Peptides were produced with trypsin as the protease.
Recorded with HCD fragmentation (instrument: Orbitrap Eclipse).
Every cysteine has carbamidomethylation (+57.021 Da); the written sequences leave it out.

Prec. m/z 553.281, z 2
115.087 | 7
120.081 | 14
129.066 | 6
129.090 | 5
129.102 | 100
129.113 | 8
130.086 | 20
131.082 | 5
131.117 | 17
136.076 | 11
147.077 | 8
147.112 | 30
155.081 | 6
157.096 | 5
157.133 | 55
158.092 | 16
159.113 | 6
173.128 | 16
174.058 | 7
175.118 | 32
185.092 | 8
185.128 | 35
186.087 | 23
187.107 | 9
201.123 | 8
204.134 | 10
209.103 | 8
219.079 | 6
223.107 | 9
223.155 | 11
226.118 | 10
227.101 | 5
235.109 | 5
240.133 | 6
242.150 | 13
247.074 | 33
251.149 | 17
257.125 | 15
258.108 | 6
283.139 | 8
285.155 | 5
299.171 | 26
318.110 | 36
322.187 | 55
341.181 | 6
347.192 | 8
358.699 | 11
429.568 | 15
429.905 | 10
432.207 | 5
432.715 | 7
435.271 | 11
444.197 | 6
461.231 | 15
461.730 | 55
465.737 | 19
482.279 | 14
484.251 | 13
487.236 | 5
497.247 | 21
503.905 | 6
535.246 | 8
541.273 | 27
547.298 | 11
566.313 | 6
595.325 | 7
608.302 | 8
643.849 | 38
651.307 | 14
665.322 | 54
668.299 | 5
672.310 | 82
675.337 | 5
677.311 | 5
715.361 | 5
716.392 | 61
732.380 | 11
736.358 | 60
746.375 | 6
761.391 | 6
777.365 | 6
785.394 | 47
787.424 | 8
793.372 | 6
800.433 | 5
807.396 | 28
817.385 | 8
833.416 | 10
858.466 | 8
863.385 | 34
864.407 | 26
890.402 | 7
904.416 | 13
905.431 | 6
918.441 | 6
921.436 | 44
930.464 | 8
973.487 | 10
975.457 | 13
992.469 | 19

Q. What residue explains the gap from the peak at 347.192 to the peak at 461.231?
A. Delta = 114.039; match: asparagine (N) (residue mass 114.043).

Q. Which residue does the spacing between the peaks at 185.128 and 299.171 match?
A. gap=114.043; residue=asparagine (N); residue mass=114.043

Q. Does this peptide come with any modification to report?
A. No modification to report.

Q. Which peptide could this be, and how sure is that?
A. LANAAGFNAEK [0.99]

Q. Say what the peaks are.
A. y1 at 147.112, y3 at 347.192, y4 at 461.231, y5 at 608.302, y6 at 665.322, y7 at 736.358, y8 at 807.396, y9 at 921.436, y10 at 992.469, b2 at 185.128, b3 at 299.171, y1-H2O at 129.102, y1-NH3 at 130.086, y9-NH3 at 904.416, y10-NH3 at 975.457, a2 at 157.133, int ANA at 257.125, imm F at 120.081
Looks chimeric with: MDAAPQSLSGK, charge 2, m/z 552.77; its peaks: y2 at 204.134, b2 at 247.074, b3 at 318.110, y7 at 716.392, y8 at 787.424, y9 at 858.466, y10 at 973.487